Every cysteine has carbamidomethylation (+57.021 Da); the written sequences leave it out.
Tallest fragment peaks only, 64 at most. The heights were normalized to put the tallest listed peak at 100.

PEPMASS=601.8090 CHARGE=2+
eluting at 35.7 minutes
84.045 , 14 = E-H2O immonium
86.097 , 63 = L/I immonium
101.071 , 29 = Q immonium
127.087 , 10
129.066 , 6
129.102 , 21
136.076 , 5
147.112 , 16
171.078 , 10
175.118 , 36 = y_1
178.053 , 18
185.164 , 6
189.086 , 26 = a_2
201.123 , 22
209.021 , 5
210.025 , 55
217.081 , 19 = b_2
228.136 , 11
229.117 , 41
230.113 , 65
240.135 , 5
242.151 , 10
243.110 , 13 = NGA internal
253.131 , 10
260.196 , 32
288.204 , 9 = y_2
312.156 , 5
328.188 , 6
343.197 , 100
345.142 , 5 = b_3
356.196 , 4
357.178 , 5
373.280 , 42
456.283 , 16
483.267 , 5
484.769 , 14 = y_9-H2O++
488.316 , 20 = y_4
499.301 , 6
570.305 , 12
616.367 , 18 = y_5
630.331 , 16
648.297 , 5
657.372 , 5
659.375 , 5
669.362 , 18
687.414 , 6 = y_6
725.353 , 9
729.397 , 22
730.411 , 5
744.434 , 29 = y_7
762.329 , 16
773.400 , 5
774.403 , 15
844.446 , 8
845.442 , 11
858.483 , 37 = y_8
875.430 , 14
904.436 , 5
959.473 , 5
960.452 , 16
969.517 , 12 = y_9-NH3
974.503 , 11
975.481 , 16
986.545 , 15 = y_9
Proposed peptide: SEQNGAQSLIR (very strong, 99%)
Modifications: none
Monoisotopic mass: 1201.6051 Da
Error: -1.4 ppm
Cleavages seen: 8 of 10
Organism: Amycolatopsis mediterranei

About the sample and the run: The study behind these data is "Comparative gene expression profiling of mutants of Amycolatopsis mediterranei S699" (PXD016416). Taxonomy: Amycolatopsis mediterranei S699. Experimental condition: material: cells. Proteins were cut into peptides with trypsin. The instrument was Q Exactive.